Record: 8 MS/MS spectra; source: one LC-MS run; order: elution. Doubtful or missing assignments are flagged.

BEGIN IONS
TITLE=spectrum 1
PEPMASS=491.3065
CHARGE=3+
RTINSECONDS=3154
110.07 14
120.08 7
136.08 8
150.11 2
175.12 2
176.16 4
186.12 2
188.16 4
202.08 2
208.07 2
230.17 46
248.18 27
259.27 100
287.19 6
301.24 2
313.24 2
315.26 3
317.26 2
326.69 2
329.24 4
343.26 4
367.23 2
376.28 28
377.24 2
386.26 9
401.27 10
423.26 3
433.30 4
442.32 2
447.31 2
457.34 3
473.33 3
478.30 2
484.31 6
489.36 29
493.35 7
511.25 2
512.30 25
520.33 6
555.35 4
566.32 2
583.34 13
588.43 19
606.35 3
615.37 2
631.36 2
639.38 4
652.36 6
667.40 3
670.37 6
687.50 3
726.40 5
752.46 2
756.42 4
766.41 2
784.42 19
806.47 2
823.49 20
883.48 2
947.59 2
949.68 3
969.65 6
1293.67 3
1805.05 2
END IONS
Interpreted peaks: 489.36: y2 | 588.43: y3 | 687.50: y4 | 401.27: y5^2 | 287.19: b1 | 512.30: b3 | 583.34: b4 | 670.37: b5 | 784.42: b6 | 883.48: b7 | 566.32: b4-NH3 | 652.36: b5-H2O | 766.41: b6-H2O | 484.31: a3 | 555.35: a4 | 756.42: a6 | 230.17: intact tag
Candidate peptides:
  [TMT6plex]-GPQASNVVK[TMT6plex]L picked at isotope +1: very high, 99%
Mods: a TMT 6/10/11-plex tag on the N-terminus and a TMT 6/10/11-plex tag on K9 | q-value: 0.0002 | Order not shown by the fragments: P2-Q3, K9-L10

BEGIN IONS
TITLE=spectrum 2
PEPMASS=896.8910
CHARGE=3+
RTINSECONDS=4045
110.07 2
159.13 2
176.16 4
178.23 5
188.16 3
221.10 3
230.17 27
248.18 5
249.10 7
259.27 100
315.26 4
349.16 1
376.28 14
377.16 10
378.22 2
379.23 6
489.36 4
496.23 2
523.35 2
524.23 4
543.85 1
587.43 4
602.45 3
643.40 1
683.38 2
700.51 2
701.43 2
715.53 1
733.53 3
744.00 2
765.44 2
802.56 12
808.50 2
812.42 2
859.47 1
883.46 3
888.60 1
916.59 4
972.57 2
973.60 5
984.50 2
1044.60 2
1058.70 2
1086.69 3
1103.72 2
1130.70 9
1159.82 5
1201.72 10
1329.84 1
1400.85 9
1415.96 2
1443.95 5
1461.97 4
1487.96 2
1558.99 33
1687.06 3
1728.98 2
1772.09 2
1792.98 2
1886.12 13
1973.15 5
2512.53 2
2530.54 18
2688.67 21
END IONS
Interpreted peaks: 376.28: y1 | 489.36: y2 | 602.45: y3 | 715.53: y4 | 802.56: y5 | 1130.70: y9 | 587.43: b1 | 700.51: b2 | 916.59: b4 | 973.60: b5 | 1086.69: b6 | 543.85: b6^2 | 1443.95: b7 | 1558.99: b8 | 808.50: b9^2 | 1772.09: b11 | 888.60: a4 | 1058.70: a6 | 1415.96: a7 | 2688.67: prec | 643.40: int(GIK[TMT6plex]N[Deamidated]) | 230.17: intact tag
Candidate peptides:
  [TMT6plex]-K[TMT6plex]LSEGIK[TMT6plex]N[Deamidated]GVGN[Deamidated]SILIK[TMT6plex]: very high, 99%
Mods: a TMT 6/10/11-plex tag on the N-terminus, a TMT 6/10/11-plex tag on K1, a TMT 6/10/11-plex tag on K7, deamidation on N8, deamidation on N12 and a TMT 6/10/11-plex tag on K17 | Mass error: -3.6 ppm | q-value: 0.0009 | Order not shown by the fragments: S3-E4, V10-G11

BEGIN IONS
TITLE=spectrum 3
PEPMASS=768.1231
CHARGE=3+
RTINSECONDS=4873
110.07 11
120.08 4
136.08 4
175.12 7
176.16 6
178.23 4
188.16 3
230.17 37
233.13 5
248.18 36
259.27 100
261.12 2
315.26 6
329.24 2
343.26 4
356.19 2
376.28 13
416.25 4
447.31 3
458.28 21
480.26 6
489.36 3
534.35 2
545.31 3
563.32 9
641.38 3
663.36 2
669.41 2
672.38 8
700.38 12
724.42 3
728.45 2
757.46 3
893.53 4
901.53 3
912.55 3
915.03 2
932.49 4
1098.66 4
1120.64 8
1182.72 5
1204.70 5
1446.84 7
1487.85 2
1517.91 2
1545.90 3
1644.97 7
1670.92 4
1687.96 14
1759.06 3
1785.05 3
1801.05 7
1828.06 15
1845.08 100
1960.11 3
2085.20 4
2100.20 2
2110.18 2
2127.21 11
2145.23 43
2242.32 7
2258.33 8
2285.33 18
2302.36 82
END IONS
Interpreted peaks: 175.12: y1 | 757.46: y7 | 1182.72: y11 | 1845.08: y15 | 1960.11: y16 | 343.26: b1 | 458.28: b2 | 1120.64: b6 | 1446.84: b9 | 1545.90: b10 | 1644.97: b11 | 356.19: y3-NH3 | 1828.06: y15-NH3 | 315.26: a1 | 1517.91: a10 | 2302.36: prec | 641.38: int(DPAK[TMT6plex]) | 663.36: int(PAK[TMT6plex]D[Cation:Na]) | 230.17: intact tag
Candidate peptides:
  [TMT6plex]-IDPAK[TMT6plex]DVVQVVITAPTR + a sodium ion in place of a proton (+21.982 Da) (site open): high, 90%

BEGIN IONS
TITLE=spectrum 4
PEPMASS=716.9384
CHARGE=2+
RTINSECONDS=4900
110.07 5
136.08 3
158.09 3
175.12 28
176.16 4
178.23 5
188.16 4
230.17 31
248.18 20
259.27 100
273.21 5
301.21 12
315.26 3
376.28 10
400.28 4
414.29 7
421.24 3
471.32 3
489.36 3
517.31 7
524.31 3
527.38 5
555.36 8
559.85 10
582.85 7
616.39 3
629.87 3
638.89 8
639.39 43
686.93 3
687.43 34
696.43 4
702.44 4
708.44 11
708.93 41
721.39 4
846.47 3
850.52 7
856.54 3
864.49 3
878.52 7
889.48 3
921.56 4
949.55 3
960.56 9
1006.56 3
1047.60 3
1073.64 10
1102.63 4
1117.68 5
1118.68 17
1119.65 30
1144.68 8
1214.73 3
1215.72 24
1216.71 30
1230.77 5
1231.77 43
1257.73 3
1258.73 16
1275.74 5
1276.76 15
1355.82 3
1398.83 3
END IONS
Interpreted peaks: 175.12: y1 | 555.36: y5 | 301.21: b1 | 414.29: b2 | 527.38: b3 | 878.52: b6 | 949.55: b7 | 158.09: y1-NH3 | 889.48: y8-NH3 | 273.21: a1 | 850.52: a6 | 921.56: a7 | 230.17: intact tag
Candidate peptides:
  [TMT6plex]-AILSLEAPVLR with a sodium ion in place of a proton (+21.982 Da) (unlocalised): low, 40%

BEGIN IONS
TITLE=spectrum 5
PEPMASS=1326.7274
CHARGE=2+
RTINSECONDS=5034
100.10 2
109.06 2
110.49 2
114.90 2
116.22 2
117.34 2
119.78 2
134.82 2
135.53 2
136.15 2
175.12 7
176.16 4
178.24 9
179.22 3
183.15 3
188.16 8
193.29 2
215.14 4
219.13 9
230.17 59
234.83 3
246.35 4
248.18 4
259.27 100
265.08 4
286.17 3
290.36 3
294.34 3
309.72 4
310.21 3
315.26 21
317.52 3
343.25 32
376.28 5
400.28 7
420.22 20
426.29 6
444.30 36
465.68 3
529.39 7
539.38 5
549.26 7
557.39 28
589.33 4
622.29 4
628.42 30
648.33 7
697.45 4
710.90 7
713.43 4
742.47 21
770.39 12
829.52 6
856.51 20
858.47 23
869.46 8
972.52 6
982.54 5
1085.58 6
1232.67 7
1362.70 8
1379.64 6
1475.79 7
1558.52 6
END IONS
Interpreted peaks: 175.12: y1 | 420.22: y4 | 549.26: y5 | 648.33: y6 | 858.47: y8 | 972.52: y9 | 1232.67: y11 | 343.25: b1 | 444.30: b2 | 557.39: b3 | 628.42: b4 | 742.47: b5 | 856.51: b6 | 426.29: b2-H2O | 539.38: b3-H2O | 315.26: a1 | 529.39: a3 | 215.14: int(TL) | 310.21: int(PIV) | 230.17: intact tag
Candidate peptides:
  [TMT6plex]-ITLANNPSHLEFINPIVEGSTR picked at isotope +1: very high, 99%
Mods: a TMT 6/10/11-plex tag on the N-terminus | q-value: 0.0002 | Order not shown by the fragments: P7-E11, F12-I13, P15-I16, G19-T21

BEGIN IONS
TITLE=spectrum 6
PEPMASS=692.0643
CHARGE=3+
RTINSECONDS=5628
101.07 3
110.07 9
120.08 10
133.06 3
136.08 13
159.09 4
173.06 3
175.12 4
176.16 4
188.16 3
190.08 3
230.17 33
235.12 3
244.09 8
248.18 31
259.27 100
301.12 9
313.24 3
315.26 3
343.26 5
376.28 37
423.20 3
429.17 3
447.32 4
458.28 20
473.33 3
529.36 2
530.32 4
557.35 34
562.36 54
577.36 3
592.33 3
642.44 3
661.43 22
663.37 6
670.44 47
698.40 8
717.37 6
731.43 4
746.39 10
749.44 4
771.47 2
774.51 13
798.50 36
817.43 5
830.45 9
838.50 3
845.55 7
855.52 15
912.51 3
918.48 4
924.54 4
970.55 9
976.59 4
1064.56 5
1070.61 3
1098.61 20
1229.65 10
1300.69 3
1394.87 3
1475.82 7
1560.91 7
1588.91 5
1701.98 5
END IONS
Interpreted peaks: 376.28: y1 | 562.36: y2 | 661.43: y3 | 774.51: y4 | 845.55: y5 | 976.59: y6 | 343.26: b1 | 458.28: b2 | 557.35: b3 | 670.44: b4 | 798.50: b5 | 855.52: b6 | 970.55: b7 | 1098.61: b8 | 1229.65: b9 | 1300.69: b10 | 838.50: b6-NH3 | 315.26: a1 | 529.36: a3 | 642.44: a4 | 1070.61: a8 | 173.06: int(GN[Deamidated]) | 244.09: int(N[Deamidated]Q) | 301.12: int(QGN[Deamidated]) | 429.17: int(QGN[Deamidated]Q) | 101.07: imm Q | 159.09: imm W | 230.17: intact tag
Candidate peptides:
  [TMT6plex]-IDVIQGN[Deamidated]QMALVWK[TMT6plex]: very high, 98%
Mods: a TMT 6/10/11-plex tag on the N-terminus, deamidation on N7 and a TMT 6/10/11-plex tag on K14 | Mass error: +0.6 ppm | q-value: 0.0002 | Order not shown by the fragments: none

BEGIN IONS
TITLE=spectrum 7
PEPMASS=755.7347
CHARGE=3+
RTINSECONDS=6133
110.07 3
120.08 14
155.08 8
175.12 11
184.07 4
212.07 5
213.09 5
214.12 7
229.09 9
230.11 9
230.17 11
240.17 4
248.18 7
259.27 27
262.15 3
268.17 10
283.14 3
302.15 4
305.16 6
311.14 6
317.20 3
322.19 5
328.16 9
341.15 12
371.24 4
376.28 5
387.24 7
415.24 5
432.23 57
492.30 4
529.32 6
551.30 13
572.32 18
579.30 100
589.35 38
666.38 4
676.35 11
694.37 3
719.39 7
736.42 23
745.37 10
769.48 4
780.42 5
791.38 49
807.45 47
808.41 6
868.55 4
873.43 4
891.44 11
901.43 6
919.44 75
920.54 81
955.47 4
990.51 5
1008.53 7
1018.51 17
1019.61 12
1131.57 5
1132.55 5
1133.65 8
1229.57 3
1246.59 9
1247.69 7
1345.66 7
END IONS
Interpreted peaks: 175.12: y1 | 322.19: y2 | 492.30: y4 | 589.35: y5 | 736.42: y6 | 807.45: y7 | 920.54: y8 | 1019.61: y9 | 1133.65: y10 | 1247.69: y11 | 317.20: b1 | 432.23: b2 | 579.30: b3 | 676.35: b4 | 791.38: b5 | 919.44: b6 | 1018.51: b7 | 1132.55: b8 | 1246.59: b9 | 1345.66: b10 | 305.16: y2-NH3 | 572.32: y5-NH3 | 719.39: y6-NH3 | 901.43: b6-H2O | 1229.57: b9-NH3 | 551.30: a3 | 891.44: a6 | 990.51: a7 | 155.08: int(PG) | 213.09: int(PN[Deamidated]) | 214.12: int(VN) | 229.09: int(NN) | 268.17: int(PGI) | 302.15: int(FPG) | 328.16: int(VNN) | 341.15: int(PN[Deamidated]Q) | 415.24: int(FPGI) | 120.08: imm F | 230.17: intact tag
Candidate peptides:
  [TMT6plex]-SDFPN[Deamidated]QVNNVLAFPGIFR: very high, 99%
Mods: a TMT 6/10/11-plex tag on the N-terminus and deamidation on N5 | Mass error: +1.3 ppm | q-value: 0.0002 | Order not shown by the fragments: G15-I16

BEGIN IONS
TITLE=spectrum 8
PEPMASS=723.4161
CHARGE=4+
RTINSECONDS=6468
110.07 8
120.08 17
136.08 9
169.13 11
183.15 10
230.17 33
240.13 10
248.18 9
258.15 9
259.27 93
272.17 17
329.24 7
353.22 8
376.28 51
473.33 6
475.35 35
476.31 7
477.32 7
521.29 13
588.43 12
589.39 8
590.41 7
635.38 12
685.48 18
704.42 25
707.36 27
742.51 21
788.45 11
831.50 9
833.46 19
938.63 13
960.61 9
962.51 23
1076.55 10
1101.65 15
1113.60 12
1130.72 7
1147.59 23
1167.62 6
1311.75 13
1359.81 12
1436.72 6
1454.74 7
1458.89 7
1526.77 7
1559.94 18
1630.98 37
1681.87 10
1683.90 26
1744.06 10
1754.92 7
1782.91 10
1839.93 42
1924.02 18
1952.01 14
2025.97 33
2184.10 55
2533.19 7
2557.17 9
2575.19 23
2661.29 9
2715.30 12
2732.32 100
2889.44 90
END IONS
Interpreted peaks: no ion series assigned
Candidate peptides: unassigned

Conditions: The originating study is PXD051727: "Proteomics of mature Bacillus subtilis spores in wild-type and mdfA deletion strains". The origin of the sample is Bacillus subtilis PY79. The study asks how metabolic differentiation during sporulation, which depends on the mdfA (yjbA) gene, affects the proteome of mature Bacillus subtilis spores. Wild-type and mdfA deletion spores were labelled with two TMT10plex tags (129C and 130N), combined, and split into eight high-pH reversed-phase fractions. Spores lysed in 8 M urea, reduced with TCEP, alkylated with chloroacetamide, digested with LysC and trypsin, C18 desalted, TMT10plex labelled, high-pH reversed-phase fractionated into 8 fractions; nano-UPLC C18 with Orbitrap Fusion Lumos HCD data-dependent acquisition. Enzyme used for proteolysis: trypsin.